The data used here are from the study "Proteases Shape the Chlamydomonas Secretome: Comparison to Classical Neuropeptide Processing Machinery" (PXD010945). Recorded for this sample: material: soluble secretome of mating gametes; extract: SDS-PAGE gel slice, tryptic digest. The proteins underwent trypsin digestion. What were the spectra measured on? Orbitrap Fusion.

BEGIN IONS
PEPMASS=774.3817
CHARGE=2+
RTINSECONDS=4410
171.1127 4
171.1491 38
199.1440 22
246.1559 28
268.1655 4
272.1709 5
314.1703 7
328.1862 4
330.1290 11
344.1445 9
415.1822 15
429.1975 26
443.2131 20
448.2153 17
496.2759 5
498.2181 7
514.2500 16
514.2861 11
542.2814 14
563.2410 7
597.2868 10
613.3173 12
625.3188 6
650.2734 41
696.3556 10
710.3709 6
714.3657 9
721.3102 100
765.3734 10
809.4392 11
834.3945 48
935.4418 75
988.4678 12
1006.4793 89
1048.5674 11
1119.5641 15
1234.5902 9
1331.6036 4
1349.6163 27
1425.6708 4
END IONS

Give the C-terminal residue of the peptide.
Arginine (R).

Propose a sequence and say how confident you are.
  VVDDLATIASDSDAR (99%)

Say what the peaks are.
171.1491: a2, 199.1440: b2, 246.1559: y2, 314.1703: b3, 330.1290: int(VDD), 344.1445: int(DDL), 415.1822: int(DDLA), 429.1975: b4, 443.2131: int(VDDL), 448.2153: y4, 514.2861: a5, 542.2814: b5, 563.2410: y5, 613.3173: b6, 650.2734: y6, 696.3556: b7-H2O, 714.3657: b7, 721.3102: y7, 765.3734: precursor-H2O^2, 809.4392: b8-H2O, 834.3945: y8, 935.4418: y9, 988.4678: y10-H2O, 1006.4793: y10, 1119.5641: y11, 1234.5902: y12, 1331.6036: y13-H2O, 1349.6163: y13

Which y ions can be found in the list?
y2, y4, y5, y6, y7, y8, y9, y10, y11, y12 and y13.

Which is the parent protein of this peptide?
Pherophorin domain-containing protein (CHLRE_05g238687v5, A0A2K3DT09), residues 273 to 287.